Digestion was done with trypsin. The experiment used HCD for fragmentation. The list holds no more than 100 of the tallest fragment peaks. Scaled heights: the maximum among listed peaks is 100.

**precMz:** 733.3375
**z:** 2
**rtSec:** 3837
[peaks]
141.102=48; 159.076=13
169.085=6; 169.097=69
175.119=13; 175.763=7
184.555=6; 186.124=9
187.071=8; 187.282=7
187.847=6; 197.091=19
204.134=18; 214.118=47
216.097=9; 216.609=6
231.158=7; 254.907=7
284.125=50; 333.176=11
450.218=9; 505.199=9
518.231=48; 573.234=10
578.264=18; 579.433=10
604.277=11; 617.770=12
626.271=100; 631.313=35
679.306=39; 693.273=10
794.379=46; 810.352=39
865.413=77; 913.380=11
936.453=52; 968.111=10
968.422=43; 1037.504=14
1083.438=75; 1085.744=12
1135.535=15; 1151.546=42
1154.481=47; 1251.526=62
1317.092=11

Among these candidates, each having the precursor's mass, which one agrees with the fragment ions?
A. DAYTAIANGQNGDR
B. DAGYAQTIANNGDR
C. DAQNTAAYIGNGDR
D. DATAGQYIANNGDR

C; DAQNTAAYIGNGDR. A count of matched b and y ions gives 2 for A, 2 for B, 9 for C and 2 for D.

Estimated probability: 99%
Fragment matches: 175.12 y1; 518.23 y5; 631.31 y6; 794.38 y7; 865.41 y8; 936.45 y9; 1037.50 y10; 1151.55 y11; 187.07 b2; 159.08 a2